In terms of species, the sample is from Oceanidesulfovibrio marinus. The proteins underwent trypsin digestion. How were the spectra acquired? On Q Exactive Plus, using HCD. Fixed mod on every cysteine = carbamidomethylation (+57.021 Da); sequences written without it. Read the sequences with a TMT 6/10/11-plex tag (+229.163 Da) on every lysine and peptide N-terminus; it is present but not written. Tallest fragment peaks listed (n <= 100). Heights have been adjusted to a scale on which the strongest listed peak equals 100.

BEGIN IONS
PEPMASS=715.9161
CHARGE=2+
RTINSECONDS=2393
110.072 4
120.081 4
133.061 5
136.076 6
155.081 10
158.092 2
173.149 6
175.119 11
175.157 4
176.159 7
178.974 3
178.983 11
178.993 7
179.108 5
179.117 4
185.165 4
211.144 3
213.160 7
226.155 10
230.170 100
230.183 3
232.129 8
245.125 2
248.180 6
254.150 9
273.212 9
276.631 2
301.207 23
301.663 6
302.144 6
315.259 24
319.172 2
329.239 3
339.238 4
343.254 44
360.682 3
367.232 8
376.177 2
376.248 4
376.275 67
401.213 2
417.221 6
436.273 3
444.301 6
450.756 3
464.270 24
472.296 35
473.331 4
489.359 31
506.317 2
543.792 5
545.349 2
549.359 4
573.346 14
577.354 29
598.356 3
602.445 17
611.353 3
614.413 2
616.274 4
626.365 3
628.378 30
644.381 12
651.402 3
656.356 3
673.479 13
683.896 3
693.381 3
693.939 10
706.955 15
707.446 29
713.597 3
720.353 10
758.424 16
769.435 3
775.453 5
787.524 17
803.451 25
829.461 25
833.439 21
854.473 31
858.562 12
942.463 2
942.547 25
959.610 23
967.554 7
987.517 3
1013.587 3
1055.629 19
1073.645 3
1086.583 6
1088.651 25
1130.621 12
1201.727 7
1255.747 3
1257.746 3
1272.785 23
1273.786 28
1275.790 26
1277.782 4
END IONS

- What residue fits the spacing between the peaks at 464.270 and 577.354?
  The residue matching the gap of 113.084 is leucine or isoleucine (L/I), residue mass 113.084.

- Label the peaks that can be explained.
  136.08 -> imm. Y, 158.09 -> y1-NH3, 175.12 -> y1, 230.17 -> cleaved tag, 245.13 -> y2-NH3, 273.21 -> a1, 301.21 -> b1, 302.14 -> y3-NH3, 319.17 -> y3, 367.23 -> int PLVG, 401.21 -> y4-NH3, 436.27 -> a2, 464.27 -> b2, 549.36 -> a3, 577.35 -> b3, 611.35 -> y6-NH3, 628.38 -> y6, 775.45 -> a5, 803.45 -> b5, 854.47 -> y8, 967.55 -> y9, 1013.59 -> b7, 1130.62 -> y10

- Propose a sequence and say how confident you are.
  #1 AYLPEPLVGSR	0.99

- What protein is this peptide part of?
  Glycosyltransferase (E8L03_01200, A0ABX6NAL0), residues 247 to 257 (not unique: other genes encoding it, 1).

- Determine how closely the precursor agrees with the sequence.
  Expected m/z 715.9139; deviation +3.1 ppm.